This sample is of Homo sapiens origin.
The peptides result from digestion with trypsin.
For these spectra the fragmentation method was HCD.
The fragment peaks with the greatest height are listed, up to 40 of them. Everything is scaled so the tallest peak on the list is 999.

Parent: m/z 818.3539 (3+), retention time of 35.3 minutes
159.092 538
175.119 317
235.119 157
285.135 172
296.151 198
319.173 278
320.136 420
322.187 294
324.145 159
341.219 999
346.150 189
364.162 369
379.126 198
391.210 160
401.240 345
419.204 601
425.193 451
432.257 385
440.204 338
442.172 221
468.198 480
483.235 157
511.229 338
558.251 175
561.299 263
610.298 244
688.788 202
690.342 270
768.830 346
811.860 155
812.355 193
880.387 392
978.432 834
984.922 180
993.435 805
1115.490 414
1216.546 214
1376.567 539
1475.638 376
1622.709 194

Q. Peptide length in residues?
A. Residue count: 19.

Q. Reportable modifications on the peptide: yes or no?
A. Yes, this peptide has carbamylation on the N-terminus, carbamidomethylation on C9 and carbamidomethylation on C12.

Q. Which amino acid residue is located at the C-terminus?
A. Arginine, written R.

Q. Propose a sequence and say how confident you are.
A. [Carbamyl]-TWHPEHFVC[Carbamidomethyl]THC[Carbamidomethyl]QEEIGSR [99%]

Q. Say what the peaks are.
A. Imm-W at 159.092; y1 at 175.119; int. HP at 235.119; int. HF at 285.135; int. WH-28 at 296.151; y3 at 319.173; int. WH at 324.145; int. HPE-18 at 346.150; int. HPE at 364.162; y4 at 432.257; a3 at 440.204; b3 at 468.198; int. PEHF at 511.229; y9^2 at 558.251; y5 at 561.299; int. PEHFV at 610.298; y11^2 at 688.788; y6 at 690.342; y13^2 at 811.860; precursor-18^3 at 812.355; y14^2 at 880.387; b7 at 978.432; y16-17^2 at 984.922; y16^2 at 993.435; y9 at 1115.490; y10 at 1216.546; y11 at 1376.567; b11 at 1475.638; y13 at 1622.709

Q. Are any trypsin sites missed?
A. No site was missed.

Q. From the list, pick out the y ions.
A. y1, y3, y4, y5, y6, y9, y10, y11, y13, y14 and y16.

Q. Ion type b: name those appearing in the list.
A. b3, b7 and b11.

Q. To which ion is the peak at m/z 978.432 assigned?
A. For m/z 978.432, the assignment is b7: the first 7 residues (TWHPEHF), charge 1+.